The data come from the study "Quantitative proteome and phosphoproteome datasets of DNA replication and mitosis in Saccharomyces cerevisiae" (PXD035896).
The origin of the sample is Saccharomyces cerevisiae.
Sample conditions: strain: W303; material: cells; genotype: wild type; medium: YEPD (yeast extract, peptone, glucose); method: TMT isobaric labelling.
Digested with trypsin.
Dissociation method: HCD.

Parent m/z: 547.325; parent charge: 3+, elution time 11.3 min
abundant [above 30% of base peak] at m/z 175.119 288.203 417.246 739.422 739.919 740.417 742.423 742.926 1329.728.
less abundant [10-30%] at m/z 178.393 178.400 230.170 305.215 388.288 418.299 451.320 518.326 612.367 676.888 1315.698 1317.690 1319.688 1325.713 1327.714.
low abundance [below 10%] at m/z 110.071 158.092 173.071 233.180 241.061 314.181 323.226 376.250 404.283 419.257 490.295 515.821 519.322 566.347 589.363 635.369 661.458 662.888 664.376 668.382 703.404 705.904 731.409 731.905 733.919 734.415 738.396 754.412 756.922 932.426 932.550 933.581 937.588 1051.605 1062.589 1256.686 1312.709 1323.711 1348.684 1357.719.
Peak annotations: y1-NH3 = 158.092; y1 = 175.119; y2 = 288.203; tag ion = 305.215; b1 = 376.250; y3 = 417.246; b2 = 490.295; b3 = 589.363; b6^2 = 612.367; internal SK[+304.2071]D = 635.369; b7^2 = 676.888; y6 = 1051.605
Candidates:
* [+304.2071]-ANVSK[+304.2071]DELR (confidence 99%)
Elemental formula: C58[13C]14H124N16[15N]4O22; Monoisotopic mass: 1638.9550 Da; Protein match: Small ribosomal subunit protein eS24A (RPS24A, P0CX31); Position in protein: 33-41; Protein's organism: Saccharomyces cerevisiae; Neutral mass: 1638.953 Da; Order not shown by the fragments: S4-D6